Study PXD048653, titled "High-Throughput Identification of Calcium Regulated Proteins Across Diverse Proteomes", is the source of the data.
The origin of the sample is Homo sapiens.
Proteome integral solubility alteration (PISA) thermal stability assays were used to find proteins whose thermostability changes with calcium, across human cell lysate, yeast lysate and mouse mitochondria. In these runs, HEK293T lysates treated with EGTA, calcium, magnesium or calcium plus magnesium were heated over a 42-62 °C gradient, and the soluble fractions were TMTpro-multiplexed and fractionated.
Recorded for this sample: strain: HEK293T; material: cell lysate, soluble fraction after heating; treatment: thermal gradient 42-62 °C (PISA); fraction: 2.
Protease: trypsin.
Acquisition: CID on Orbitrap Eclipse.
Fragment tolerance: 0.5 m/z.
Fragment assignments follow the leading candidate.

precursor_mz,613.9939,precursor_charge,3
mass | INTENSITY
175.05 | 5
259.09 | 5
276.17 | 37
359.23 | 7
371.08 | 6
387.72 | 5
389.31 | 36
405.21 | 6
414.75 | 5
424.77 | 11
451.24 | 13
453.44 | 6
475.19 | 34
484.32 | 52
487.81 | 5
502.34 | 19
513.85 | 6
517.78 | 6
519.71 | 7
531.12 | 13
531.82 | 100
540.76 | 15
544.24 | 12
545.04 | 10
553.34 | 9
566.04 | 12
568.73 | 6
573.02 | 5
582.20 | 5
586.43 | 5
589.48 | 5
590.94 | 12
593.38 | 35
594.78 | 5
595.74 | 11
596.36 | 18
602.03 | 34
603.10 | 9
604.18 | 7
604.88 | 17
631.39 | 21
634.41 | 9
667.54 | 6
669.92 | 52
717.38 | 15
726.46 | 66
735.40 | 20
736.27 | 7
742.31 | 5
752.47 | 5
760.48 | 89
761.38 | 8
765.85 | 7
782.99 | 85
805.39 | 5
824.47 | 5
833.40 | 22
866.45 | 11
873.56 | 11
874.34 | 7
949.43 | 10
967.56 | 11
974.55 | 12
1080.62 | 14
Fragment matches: y1 +R at 175.05 | y2 +T at 276.17 | y3 +L at 389.31 | y4 +L at 502.34 | y5 +E at 631.39 | y6 +E at 760.48 | y7 +I at 873.56 | y8 +T at 974.55 | y8++ at 487.81 | y9++ +M at 553.34 | b3 +[+304.2071]-EEA at 634.41 | b4 +T at 735.40 | b5 +M at 866.45 | b6 +T at 967.56 | b6++ at 484.32 | b7 +I at 1080.62 | b7++ at 540.76 | b9++ +EE at 669.92 | b10++ +L at 726.46 | b11++ +L at 782.99 | b12++ +T at 833.40 | y2-NH3 at 259.09 | b6-H2O at 949.43 | b6-H2O++ at 475.19 | b7-H2O++ at 531.82 | b8-H2O++ at 596.36 | b12-H2O++ at 824.47 | b4-H2O or b10-H2O++ at 717.38 | b4 13C at 736.27 | y6 13C at 761.38
First choice: [+304.2071]-EEATMTIEELLTR
Certainty: confident
PTMs: a TMTpro tag on the N-terminus
Elemental formula: C72[13C]7H135N17[15N]2O28S
Calculated monoisotopic mass: 1838.9620 Da
Mass error: -1.2 ppm
Explained intensity: 72%
Backbone bonds with an ion: 10 of 12
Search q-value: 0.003
Taxon: Homo sapiens
Measured neutral mass: 1838.960 Da
Cleavage: one end was not made by the enzyme
Residues whose order the peaks leave open: E1-A3